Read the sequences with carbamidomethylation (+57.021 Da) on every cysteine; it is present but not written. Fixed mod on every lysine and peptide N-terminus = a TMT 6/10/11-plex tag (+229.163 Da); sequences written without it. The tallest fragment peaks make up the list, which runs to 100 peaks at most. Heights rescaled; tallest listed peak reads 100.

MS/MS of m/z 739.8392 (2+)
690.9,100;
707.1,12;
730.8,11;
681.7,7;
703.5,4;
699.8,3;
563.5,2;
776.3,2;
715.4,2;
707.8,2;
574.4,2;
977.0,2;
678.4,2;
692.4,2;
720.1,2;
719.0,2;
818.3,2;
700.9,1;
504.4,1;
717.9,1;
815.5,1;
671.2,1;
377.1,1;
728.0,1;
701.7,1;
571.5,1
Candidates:
* TYS(ph)DEASQLR - 0.65
* T(ph)YSDEASQLR - 0.25
Same sequence; the site is what is uncertain.
Protein match: Rab11 family-interacting protein 5 (Rab11fip5, Q8R361); Position in protein: 305-314; Species: Mus musculus; Observed mass: 1477.664 Da
Peak assignments, assuming the first: 563.5 -> b(3)-H3PO4, 678.4 -> b(4)-H3PO4, 690.9 -> precursor-H3PO4²⁺, 703.5 -> y(6), 730.8 -> precursor-H2O²⁺, 776.3 -> b(4)

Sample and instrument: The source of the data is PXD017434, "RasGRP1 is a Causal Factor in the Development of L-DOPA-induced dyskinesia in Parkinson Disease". Organism of origin: Mus musculus. Conditions of this sample: material: striatum; treatment: L-DOPA; extract: phosphopeptide enrichment (Fe-NTA). The digestion used trypsin. Which instrument and fragmentation? Orbitrap Fusion and CID. Fragment masses are of low resolution, good to about 0.5 m/z.